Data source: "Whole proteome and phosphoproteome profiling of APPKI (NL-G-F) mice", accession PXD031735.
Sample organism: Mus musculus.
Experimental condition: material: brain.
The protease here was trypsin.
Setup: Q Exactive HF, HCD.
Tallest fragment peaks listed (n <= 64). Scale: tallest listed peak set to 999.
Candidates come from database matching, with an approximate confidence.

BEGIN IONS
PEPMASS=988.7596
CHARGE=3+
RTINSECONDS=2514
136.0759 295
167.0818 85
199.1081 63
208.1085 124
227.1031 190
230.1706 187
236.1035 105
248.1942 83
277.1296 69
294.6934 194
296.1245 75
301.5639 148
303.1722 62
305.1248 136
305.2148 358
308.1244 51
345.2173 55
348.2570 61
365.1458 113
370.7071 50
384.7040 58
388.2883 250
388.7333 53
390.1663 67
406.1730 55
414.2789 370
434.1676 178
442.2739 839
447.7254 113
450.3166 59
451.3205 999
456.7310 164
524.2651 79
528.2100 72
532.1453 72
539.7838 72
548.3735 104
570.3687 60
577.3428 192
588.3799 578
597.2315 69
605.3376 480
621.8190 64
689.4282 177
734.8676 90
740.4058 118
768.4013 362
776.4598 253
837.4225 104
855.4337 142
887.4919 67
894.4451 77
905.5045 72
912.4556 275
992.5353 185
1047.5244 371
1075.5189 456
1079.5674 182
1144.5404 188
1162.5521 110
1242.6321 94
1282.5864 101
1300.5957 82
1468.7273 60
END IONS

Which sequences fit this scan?
(tmtpro)-HYYSGYSS(ph)S(ph)PEYSSESTHK(tmtpro)
Confidence: fairly confident

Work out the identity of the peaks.
immonium Y (136.0759), internal PE-CO (199.1081), internal PE (227.1031), y2++ (294.6934), b2++ (303.1722), cleaved tag (305.2148), internal YSG (308.1244), y3++ (345.2173), b3++ (384.7040), y4++ (388.7333), internal PEY (390.1663), a1 (414.2789), b1 (442.2739), b5-H2O++ (447.7254), y1 (451.3205), b5++ (456.7310), y2-H2O (570.3687), a2 (577.3428), y2 (588.3799), b2 (605.3376), y8++ (621.8190), y3 (689.4282), y10++ (734.8676), a3 (740.4058), b3 (768.4013), y4 (776.4598), b4-H2O (837.4225), b4 (855.4337), y5-H2O (887.4919), b5-H2O (894.4451), y5 (905.5045), b5 (912.4556), y6 (992.5353), a6 (1047.5244), b6 (1075.5189), y7 (1079.5674), b7-H2O (1144.5404), b7 (1162.5521), y8 (1242.6321), y10 (1468.7273)

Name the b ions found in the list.
b1, b2, b3, b4, b5, b6 and b7.

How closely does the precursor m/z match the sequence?
That is an error of +0.7 ppm, since the calculated m/z is 988.7589.